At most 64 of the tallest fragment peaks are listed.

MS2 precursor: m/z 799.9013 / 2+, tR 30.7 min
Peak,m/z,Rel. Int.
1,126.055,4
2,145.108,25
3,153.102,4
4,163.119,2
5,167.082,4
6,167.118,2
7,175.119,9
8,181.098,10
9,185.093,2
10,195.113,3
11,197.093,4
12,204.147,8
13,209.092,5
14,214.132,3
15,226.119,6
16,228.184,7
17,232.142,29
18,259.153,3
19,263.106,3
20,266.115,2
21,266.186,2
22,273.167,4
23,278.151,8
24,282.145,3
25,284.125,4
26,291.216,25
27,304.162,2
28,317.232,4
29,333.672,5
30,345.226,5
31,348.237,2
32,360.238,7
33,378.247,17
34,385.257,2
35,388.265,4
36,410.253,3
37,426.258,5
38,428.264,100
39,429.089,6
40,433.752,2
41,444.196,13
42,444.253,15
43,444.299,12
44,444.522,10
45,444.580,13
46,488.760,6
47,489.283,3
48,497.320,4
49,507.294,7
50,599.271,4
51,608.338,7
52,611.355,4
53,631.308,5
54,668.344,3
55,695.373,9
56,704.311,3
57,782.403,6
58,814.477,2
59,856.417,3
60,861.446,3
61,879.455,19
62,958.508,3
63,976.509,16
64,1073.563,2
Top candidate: [+144.1021]-SLT[+79.9663]PPPSSTESK[+144.1021]
Est. probability: 99%
Calculated monoisotopic mass: 1597.7844 Da | Intensity explained: 61% | Bond coverage: 11 of 11 | Taxon: Homo sapiens | Residues whose order the peaks leave open: none
Fragment ions: cleaved tag 145.108; internal PS-H2O 167.082; internal PP-CO 167.118; internal PS 185.093; internal PP 195.113; a1 204.147; b1 232.142; internal PPS 282.145; y1 291.216; a2 317.232; b2 345.226; y2-H2O 360.238; y2 378.247; b3-H3PO4 428.264; y8 2+ 488.760; y3-H2O 489.283; y3 507.294; internal PPSSTE 599.271; y4 608.338; y5 695.373; y6 782.403; y7-H2O 861.446; y7 879.455; y8 976.509; y9 1073.563

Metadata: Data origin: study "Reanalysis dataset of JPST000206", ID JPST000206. Material from Homo sapiens was analysed. Recorded for this sample: strain: HCT116; material: cells; extract: IMAC phosphopeptide enrichment; itraq mix: metastatic clone (116, 117) and non-metastatic parent clone (114, 115). The proteins were cleaved with trypsin. Source instrument: LTQ Orbitrap Velos.